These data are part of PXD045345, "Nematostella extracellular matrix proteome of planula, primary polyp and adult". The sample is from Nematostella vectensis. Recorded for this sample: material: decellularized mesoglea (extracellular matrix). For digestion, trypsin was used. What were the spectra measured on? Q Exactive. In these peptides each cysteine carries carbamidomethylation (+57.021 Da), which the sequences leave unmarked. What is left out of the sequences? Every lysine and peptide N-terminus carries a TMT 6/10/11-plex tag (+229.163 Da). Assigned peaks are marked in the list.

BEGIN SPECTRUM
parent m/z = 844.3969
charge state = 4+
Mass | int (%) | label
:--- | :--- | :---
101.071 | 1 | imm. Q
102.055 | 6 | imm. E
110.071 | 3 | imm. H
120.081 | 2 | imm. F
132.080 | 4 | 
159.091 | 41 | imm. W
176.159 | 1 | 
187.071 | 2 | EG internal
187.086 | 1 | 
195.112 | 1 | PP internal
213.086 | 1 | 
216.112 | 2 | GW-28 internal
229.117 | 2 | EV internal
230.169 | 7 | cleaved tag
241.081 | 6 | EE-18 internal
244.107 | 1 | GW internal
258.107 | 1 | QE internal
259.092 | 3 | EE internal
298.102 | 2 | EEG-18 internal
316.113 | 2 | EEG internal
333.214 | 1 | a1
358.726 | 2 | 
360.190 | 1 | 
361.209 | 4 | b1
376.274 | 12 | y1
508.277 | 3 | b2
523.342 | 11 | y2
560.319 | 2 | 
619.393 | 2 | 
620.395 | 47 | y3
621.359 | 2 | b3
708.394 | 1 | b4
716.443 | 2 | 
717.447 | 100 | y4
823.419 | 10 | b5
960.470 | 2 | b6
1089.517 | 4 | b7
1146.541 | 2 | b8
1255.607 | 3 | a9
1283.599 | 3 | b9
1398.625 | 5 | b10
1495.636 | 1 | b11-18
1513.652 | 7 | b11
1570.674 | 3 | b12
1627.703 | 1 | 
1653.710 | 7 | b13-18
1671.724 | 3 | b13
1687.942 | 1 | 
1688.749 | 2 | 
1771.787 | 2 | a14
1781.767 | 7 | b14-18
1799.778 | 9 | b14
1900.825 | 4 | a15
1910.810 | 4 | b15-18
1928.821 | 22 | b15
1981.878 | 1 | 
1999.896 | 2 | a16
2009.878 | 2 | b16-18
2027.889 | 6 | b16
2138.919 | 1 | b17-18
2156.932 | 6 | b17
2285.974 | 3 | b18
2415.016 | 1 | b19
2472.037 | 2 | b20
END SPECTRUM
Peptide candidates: {"MFISDHEGHDN(deam)GTQEVEEEGWPPFK": "firm"}
Calculated monoisotopic mass: 3373.5603 Da
Mass error: -0.5 ppm
Protein match: Lethal giant larvae homologue 2 domain-containing protein (NEMVEDRAFT_v1g85009, A7RKR7)
Species: Nematostella vectensis